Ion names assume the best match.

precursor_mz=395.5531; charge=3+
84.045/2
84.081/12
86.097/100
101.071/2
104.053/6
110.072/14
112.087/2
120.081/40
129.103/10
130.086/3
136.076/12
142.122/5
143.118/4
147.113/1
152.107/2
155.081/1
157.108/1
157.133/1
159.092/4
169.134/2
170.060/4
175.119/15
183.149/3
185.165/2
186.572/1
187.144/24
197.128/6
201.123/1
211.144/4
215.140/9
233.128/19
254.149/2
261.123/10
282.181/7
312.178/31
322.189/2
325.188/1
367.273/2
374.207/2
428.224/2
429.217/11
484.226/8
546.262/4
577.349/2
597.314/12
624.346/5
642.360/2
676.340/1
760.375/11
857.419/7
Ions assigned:
175.119	y1
312.178	y2
484.226	y4
597.314	y5
760.375	y6
857.419	y7
429.217	y7^2
215.140	b2
157.108	y1-H2O
197.128	b2-H2O
187.144	a2
183.149	LP-CO internal
211.144	LP internal
233.128	PY-CO internal
261.123	PY internal
374.207	LPY internal
86.097	immonium L/I
110.072	immonium H
112.087	immonium R-NH3
136.076	immonium Y
Proposed peptide: LTLPYLGDHR
Probability correct: 0.99
Could also be: none close
Calculated monoisotopic mass: 1183.6350 Da
Share of listed intensity explained: 69%
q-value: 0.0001
Organism: Myxococcus xanthus
Observed mass: 1183.637 Da

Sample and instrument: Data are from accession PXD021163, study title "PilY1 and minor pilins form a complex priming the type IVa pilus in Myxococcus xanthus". The origin of the sample is Myxococcus xanthus DK 1622. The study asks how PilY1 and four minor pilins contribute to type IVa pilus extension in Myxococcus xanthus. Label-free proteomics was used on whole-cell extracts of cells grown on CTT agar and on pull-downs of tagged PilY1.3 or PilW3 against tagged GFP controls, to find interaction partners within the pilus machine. Sample conditions: strain: DK1622 derivative. Digestion protease: trypsin. Spectra were acquired on Q Exactive.